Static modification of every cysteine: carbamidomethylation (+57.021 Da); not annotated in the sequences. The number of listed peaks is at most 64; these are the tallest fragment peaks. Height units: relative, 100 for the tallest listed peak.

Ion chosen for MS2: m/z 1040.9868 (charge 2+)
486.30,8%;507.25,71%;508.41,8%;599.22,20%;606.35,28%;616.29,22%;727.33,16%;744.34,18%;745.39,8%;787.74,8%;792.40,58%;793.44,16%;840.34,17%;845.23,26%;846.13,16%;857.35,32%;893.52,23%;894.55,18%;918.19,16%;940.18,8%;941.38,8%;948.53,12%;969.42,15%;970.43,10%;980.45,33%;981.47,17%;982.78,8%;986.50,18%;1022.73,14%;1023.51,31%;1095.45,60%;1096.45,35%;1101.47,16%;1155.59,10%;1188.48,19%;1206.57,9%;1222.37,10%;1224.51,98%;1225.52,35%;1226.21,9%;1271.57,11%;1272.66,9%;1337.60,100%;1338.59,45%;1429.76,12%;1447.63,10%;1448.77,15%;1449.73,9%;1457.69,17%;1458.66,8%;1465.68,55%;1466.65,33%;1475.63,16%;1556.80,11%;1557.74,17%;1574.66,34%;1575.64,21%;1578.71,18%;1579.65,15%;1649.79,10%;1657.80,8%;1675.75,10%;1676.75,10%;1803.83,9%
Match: ANMDALQLEDSTWVTQMK (prob. 0.99)
Modified residues: none
Error: -0.7 ppm
Intensity explained: 83%
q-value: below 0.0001
Precursor neutral mass: 2079.959 Da
Peak labels: 507.25 = y4; 606.35 = y5; 792.40 = y6; 893.52 = y7; 980.45 = y8; 1095.45 = y9; 1224.51 = y10; 1337.60 = y11; 1465.68 = y12; 1578.71 = y13; 1649.79 = y14; 948.53 = y16++; 616.29 = b6; 744.34 = b7; 857.35 = b8; 986.50 = b9; 1101.47 = b10; 1188.48 = b11; 1475.63 = b13; 1574.66 = b14; 787.74 = b14++; 1675.75 = b15; 1803.83 = b16; 599.22 = b6-NH3; 727.33 = b7-NH3; 840.34 = b8-NH3; 969.42 = b9-NH3; 1271.57 = b12-H2O; 1457.69 = b13-H2O; 1557.74 = b14-NH3; 1657.80 = b15-H2O; 1447.63 = y12-H2O or a13; 508.41 = y4 iso1; 745.39 = b7 iso1; 793.44 = y6 iso1; 970.43 = b9-NH3 iso1; 981.47 = y8 iso1; 1096.45 = y9 iso1; 1225.52 = y10 iso1; 1272.66 = b12-H2O iso1; 1338.59 = y11 iso1; 1458.66 = b13-H2O iso1; 1466.65 = y12 iso1; 1575.64 = b14 iso1; 1579.65 = y13 iso1; 1676.75 = b15 iso1

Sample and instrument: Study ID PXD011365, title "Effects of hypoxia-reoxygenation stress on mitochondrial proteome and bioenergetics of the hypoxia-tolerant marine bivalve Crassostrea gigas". Sample organism: Magallana gigas. The digest was prepared with trypsin. Fragmentation method: CID. Fragment m/z values are accurate only to about 0.5.